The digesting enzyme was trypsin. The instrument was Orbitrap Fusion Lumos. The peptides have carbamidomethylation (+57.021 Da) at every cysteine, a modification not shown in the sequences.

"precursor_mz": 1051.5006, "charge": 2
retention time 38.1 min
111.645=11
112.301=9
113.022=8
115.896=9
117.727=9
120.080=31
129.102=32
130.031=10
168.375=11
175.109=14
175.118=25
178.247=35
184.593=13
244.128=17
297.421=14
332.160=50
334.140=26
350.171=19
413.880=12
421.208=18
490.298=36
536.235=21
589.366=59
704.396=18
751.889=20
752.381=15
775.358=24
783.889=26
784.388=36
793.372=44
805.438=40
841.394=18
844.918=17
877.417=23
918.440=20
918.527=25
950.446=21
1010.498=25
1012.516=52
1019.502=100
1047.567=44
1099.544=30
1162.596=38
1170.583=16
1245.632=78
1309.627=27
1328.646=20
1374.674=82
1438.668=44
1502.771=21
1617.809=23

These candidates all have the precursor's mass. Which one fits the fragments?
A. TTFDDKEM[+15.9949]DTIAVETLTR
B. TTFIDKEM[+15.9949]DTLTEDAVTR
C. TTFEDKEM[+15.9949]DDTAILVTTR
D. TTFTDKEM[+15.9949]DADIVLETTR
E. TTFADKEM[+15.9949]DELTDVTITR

E, that is, TTFADKEM[+15.9949]DELTDVTITR.

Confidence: 99%
Fragment assignments: imm F 120.080; a2 175.109; y1 175.118; internal DK 244.128; b3-H2O 332.160; internal FAD 334.140; b3 350.171; b4 421.208; y4 490.298; b5 536.235; y5 589.366; y6 704.396; y13-CH4SO++ 751.889; b7-H2O 775.358; y13++ 783.889; y13++ isotope 784.388; b7 793.372; y7 805.438; y14++ 841.394; y8 918.527; y16++ 950.446; prec-CH4SO++ 1019.502; y9 1047.567; y10 1162.596; y11-CH4SO 1245.632; y11 1309.627; y12-CH4SO 1374.674; y12 1438.668; y13-CH4SO 1502.771